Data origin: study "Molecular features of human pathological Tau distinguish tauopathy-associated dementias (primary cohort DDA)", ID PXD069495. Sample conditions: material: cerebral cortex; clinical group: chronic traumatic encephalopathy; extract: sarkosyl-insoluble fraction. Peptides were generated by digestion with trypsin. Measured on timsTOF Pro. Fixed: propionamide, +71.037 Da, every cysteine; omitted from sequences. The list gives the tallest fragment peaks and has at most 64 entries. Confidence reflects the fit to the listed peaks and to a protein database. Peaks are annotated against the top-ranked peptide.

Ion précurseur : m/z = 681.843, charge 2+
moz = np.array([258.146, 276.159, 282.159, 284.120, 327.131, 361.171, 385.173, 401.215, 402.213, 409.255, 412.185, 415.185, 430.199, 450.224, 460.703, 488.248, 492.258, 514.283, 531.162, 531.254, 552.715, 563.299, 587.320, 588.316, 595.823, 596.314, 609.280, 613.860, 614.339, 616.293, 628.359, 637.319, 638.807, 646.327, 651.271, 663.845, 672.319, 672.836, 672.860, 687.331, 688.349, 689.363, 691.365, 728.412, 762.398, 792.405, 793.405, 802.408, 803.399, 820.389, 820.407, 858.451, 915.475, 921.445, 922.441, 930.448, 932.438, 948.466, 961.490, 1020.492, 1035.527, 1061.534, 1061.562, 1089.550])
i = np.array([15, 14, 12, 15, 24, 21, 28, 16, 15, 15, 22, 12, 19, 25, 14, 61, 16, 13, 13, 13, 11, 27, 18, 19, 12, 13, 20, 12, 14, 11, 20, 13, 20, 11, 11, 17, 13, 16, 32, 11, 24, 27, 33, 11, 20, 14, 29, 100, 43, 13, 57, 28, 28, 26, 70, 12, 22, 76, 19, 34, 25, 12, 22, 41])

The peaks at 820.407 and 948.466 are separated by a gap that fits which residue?
The gap is 128.059, which matches glutamine (Q), residue mass 128.059.

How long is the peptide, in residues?
Peptide length = 12 residues.

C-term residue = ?
K = lysine.

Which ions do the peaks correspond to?
802.408: y7-18
948.466: y8
820.407: y7
691.365: y6
563.299: y5
450.224: y4
672.836: precursor-18^2
258.146: y2-18
284.120: b3-18
276.159: y2
637.319: y11-18^2
672.319: b6
1061.534: y9
930.448: y8-18
646.327: y11^2

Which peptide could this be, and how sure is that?
ATELQEQLSSEK
Confidence: almost certain, 99%
Alternatives: n/a

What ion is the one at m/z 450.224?
The ion at m/z 450.224 is y4, corresponding to the last 4 residues (SSEK), charge 1+.